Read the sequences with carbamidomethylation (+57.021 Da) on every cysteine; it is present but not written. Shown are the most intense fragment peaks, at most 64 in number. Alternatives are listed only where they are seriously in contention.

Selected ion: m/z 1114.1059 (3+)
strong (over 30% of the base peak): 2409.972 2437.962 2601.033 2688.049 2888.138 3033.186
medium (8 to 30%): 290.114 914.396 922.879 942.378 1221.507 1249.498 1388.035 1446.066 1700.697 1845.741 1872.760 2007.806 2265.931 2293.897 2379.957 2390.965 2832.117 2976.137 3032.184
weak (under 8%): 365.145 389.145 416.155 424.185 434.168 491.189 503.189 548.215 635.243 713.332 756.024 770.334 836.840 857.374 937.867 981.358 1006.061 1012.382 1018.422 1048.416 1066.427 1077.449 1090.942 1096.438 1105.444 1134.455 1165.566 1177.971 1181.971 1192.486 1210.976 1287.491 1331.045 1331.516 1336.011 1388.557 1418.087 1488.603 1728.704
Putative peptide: GSYGSGGSSYGSGGGSYGSGGGGGGHGS[Formyl]YGSGSSSGGYR
Match probability: 25%
Precursor neutral mass: 3339.296 Da
Labelled peaks: 290.114 b3-H2O+, 365.145 b4+, 434.168 b5-H2O+, 491.189 b6-H2O+, 548.215 b7-H2O+, 635.243 b8-H2O+, 713.332 y7+, 770.334 y8+, 857.374 y9+, 914.396 y10+, 1018.422 y23++, 1077.449 y11+, 1181.971 y28-H2O++, 1192.486 y12+, 1210.976 y29-NH3++, 1249.498 y13+, 1287.491 b16-H2O+, 1336.011 y31-NH3++, 1388.035 y32++, 1488.603 y35++, 1728.704 y20+, 1872.760 y22+, 2293.897 y27+, 2437.962 y29+, 2601.033 y30+, 2688.049 y31+, 2832.117 y33+, 2976.137 y35+, 3033.186 y36+

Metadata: Species sampled: Pseudomonas aeruginosa BWHPSA046. Cleavage enzyme: trypsin. Analysis was carried out on Q Exactive Plus. Fragments with a clear isotope pattern were recalculated as singly charged ions.